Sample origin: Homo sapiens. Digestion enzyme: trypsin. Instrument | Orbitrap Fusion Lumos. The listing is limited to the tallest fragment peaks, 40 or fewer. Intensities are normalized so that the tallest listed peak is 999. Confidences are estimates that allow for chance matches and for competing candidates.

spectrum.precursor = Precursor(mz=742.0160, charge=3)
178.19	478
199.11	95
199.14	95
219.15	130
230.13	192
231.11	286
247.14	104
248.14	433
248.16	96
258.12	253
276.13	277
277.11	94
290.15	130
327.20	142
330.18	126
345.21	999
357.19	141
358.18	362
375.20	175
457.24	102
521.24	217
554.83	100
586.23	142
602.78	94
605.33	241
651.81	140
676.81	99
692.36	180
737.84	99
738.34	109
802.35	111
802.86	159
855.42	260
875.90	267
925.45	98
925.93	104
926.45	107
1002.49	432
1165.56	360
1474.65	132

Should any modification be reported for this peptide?
Yes, specifically deamidation on N8.

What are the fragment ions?
248.16 → y2 +TK
345.21 → y3 +P
605.33 → y5 +PY
692.36 → y6 +S
855.42 → y7 +Y
1002.49 → y8 +F
1165.56 → y9 +Y
651.81 → y10^2 +H
1474.65 → y12 +GN[+0.9840]
737.84 → y12^2
802.35 → y13^2 +E
875.90 → y14^2 +F
276.13 → b2 +QF
375.20 → b3 +V
327.20 → y3-H2O
258.12 → b2-H2O
357.19 → b3-H2O
358.18 → b3-NH3
457.24 → b4-NH3
521.24 → b9-H2O^2
602.78 → b10-H2O^2
676.81 → b11-NH3^2
248.14 → a2
199.11 → int PT
199.14 → int VV
219.15 → int FV-CO
247.14 → int FV
738.34 → y12^2+i
802.86 → y13^2+i

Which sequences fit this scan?
QFVVFEGN[+0.9840]HYFYSPYPTK - probable, 95%

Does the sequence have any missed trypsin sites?
No missed sites.

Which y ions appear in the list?
y2, y3, y5, y6, y7, y8, y9, y10, y12, y13 and y14.